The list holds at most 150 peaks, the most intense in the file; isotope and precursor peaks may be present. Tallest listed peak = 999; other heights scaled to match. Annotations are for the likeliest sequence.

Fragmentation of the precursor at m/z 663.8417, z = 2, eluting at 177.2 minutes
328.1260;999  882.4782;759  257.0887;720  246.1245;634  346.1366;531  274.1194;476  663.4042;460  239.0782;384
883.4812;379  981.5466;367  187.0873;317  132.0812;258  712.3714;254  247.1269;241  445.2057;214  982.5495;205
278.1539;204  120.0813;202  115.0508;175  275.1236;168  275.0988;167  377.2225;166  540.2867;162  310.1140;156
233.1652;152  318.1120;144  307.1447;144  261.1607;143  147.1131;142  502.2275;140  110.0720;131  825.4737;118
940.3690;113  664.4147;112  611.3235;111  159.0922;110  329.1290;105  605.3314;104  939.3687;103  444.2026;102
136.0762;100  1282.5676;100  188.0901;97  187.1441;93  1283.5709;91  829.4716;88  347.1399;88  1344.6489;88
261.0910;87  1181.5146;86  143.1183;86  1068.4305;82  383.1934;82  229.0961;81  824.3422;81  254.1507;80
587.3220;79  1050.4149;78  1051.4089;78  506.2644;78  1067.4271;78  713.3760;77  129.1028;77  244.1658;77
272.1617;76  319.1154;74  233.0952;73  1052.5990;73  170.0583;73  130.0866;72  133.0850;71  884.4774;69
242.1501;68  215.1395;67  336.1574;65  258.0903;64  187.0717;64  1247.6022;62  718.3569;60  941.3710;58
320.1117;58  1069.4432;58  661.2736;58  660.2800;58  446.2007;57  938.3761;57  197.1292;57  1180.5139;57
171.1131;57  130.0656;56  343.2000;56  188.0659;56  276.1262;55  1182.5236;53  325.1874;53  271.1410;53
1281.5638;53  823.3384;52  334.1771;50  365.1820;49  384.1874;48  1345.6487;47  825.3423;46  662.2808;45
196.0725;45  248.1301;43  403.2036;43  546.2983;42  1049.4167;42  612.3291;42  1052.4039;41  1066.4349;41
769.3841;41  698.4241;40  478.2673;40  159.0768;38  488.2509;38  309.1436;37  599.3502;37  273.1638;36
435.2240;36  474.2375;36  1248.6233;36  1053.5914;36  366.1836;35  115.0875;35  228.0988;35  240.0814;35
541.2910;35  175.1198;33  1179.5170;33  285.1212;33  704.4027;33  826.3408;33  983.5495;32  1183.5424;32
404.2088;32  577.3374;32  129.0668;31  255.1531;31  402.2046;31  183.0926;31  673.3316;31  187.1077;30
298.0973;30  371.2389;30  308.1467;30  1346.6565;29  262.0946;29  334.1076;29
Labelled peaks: y1 = 147.1131; y2 = 278.1539; y3 = 377.2225; y4 = 540.2867; y5 = 611.3235; y6 = 712.3714; y8 = 882.4782; y9 = 981.5466; b2 = 188.0659; b3 = 275.0988; b4 = 346.1366; b5 = 445.2057; b6 = 502.2275; y1-H2O = 129.1028; y1-NH3 = 130.0866; b2-H2O = 170.0583; b3-H2O = 257.0887; b4-H2O = 328.1260; b9-H2O = 769.3841; int. AV-CO = 143.1183; int. SA = 159.0768; int. AV = 171.1131; int. LT-CO = 187.1441; int. LT-H2O = 197.1292; int. LT = 215.1395; int. GLT-H2O = 254.1507; int. GLT = 272.1617; int. AYV = 334.1771; int. TAY = 336.1574; int. GLTA = 343.2000; int. TAYV = 435.2240; immonium Y = 136.0762; int. GLT-H2O 13C = 255.1531; b3-H2O 13C = 258.0903; b4-H2O 13C = 329.1290; b4 13C = 347.1399; y4 13C = 541.2910; y5 13C = 612.3291; y6 13C = 713.3760; y8 13C = 883.4812; y8 13C2 = 884.4774; y9 13C = 982.5495; y9 13C2 = 983.5495
Proposed peptide: [+43.0058]-GSSAVGLTAYVMK
Confidence in the match: 0.99
Modified residues: carbamylation on the N-terminus
Mass error: +2.9 ppm
Matched intensity: 44%
Bonds covered: 11 of 12
Protein: DNA replication licensing factor MCM4 (MCM4, P33991)
Location: 537-549
Residues whose order the peaks leave open: G1-S2

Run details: Organism of origin: Homo sapiens. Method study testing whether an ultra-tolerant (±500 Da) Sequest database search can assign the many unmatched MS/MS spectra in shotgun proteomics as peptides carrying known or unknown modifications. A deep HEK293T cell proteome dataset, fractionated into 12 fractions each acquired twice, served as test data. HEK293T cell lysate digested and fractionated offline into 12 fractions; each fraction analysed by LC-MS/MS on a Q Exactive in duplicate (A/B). Sample conditions: strain: HEK293T; material: cells; method: Q Exactive, data-dependent MS/MS. Proteolysis: trypsin. These are HCD spectra.